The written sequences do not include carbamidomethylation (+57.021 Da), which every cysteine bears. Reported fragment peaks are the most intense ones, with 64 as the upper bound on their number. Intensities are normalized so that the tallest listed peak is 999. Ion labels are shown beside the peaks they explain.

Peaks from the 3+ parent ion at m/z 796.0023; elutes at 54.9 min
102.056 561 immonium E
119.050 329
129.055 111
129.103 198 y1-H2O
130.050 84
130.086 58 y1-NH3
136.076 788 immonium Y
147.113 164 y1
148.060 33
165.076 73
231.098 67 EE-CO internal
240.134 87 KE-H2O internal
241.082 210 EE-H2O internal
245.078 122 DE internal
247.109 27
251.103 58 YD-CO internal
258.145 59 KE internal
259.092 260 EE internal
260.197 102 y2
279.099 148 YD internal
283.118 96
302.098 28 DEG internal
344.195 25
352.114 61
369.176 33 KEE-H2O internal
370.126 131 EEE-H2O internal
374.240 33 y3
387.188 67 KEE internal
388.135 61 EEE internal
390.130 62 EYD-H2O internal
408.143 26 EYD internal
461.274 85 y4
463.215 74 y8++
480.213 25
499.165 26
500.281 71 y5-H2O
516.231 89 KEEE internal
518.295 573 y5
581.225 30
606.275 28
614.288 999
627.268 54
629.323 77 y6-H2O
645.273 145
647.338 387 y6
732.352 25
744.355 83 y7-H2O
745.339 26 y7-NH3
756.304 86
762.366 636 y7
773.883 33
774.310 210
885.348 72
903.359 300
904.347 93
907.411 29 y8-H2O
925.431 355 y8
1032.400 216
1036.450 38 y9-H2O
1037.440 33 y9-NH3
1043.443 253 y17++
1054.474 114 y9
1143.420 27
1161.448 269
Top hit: [Carbamyl]-EKKEEEEEEEEYDEGSNLK (80%) / EKK[Carbamyl]EEEEEEEEYDEGSNLK (10%)
Positional isomers that this scan does not fully resolve.
From protein: Malectin (MLEC, Q14165) | Organism: Homo sapiens | Precursor neutral mass: 2384.985 Da

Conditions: The sample originates from Homo sapiens. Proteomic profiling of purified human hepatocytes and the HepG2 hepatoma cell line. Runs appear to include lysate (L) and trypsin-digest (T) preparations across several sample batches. Sample details: method: Q Exactive, LC-MS/MS. Peptide fragmentation: HCD.